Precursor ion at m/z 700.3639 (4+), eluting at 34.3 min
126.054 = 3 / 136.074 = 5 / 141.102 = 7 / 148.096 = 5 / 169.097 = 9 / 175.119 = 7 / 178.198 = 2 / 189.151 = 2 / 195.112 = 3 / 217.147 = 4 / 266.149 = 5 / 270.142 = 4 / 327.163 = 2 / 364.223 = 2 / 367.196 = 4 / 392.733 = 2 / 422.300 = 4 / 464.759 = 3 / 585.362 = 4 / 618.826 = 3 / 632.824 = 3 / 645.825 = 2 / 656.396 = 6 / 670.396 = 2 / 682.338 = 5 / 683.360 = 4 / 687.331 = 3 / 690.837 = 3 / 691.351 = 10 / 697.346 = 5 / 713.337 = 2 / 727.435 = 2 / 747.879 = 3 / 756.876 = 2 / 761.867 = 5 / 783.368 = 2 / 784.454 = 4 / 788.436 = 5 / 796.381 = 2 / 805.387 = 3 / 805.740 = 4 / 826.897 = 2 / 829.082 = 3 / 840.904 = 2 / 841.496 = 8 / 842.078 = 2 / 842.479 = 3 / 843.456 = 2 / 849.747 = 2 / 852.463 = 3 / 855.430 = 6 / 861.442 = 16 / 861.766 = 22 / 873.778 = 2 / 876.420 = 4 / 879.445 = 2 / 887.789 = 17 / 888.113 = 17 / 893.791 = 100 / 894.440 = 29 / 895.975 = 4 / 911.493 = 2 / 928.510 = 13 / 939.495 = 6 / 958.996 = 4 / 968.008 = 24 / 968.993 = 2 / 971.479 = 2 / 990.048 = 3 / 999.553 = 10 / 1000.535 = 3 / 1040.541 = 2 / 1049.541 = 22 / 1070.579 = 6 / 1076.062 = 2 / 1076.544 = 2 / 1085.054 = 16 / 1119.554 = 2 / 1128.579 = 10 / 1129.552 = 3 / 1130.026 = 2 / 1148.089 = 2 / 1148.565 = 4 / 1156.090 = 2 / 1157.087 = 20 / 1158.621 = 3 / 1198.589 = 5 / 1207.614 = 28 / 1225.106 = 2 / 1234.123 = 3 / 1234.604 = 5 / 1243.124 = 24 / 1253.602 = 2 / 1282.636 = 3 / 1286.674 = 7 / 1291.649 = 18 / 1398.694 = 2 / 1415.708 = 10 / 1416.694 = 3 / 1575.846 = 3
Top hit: [Dimethyl:2H(4)]-SPPATGSAYGSSQK[Dimethyl:2H(4)]EESAASGGAAYSK[Dimethyl:2H(4)]R, probability 90%
Modifications: a deuterated dimethyl label on the N-terminus, a deuterated dimethyl label on K14 and a deuterated dimethyl label on K27
Molecular formula: C118H176[2H]12N34O44
Calculated monoisotopic mass: 2797.4272 Da
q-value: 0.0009
Protein: Thyroid hormone receptor-associated protein 3 (Thrap3, Q569Z6)
Species: Mus musculus
Precursor neutral mass: 2797.426 Da
Residues whose order the peaks leave open: E16-S17, S26-K27
Ions assigned: 136.074 (immonium Y) | 141.102 (internal-PA-CO) | 169.097 (internal-PA) | 175.119 (y1) | 189.151 (a2) | 195.112 (internal-PP) | 217.147 (b2) | 266.149 (internal-PPA) | 270.142 (internal-PAT) | 364.223 (y6²⁺) | 367.196 (internal-PPAT) | 392.733 (y7²⁺) | 422.300 (y3) | 464.759 (y9²⁺) | 585.362 (y4) | 656.396 (y5) | 683.360 (b8-H2O) | 727.435 (y6) | 747.879 (b15-H2O²⁺) | 784.454 (y7) | 788.436 (y15²⁺) | 829.082 (y25³⁺) | 841.496 (y8) | 843.456 (y16-H2O²⁺) | 852.463 (y16²⁺) | 861.442 (y26³⁺) | 893.791 (y27³⁺) | 895.975 (y17²⁺) | 911.493 (y9-NH3) | 928.510 (y9) | 939.495 (y18²⁺) | 958.996 (y19-H2O²⁺) | 968.008 (y19²⁺) | 999.553 (y10) | 1040.541 (y20-H2O²⁺) | 1049.541 (y20²⁺) | 1070.579 (y11) | 1076.062 (y21-H2O²⁺) | 1076.544 (y21-NH3²⁺) | 1085.054 (y21²⁺) | 1119.554 (y22-H2O²⁺) | 1128.579 (y22²⁺) | 1148.089 (y23-H2O²⁺) | 1148.565 (y23-NH3²⁺) | 1157.087 (y23²⁺) | 1198.589 (y24-H2O²⁺) | 1207.614 (y24²⁺) | 1234.123 (y25-H2O²⁺) | 1234.604 (y25-NH3²⁺) | 1243.124 (y25²⁺) | 1282.636 (y26-H2O²⁺) | 1286.674 (y13) | 1291.649 (y26²⁺) | 1398.694 (y14-NH3) | 1415.708 (y14) | 1575.846 (y15)

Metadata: Sample from Mus musculus. Sample details: strain: C57BL/6; material: primary cortical neurons (embryonic, 7 days in vitro); medium: neurobasal medium with B27; extract: N-terminal peptide enrichment (TAILS); fraction: fraction 1. Proteins were digested with trypsin. Precursors were fragmented using HCD; instrument: LTQ Orbitrap.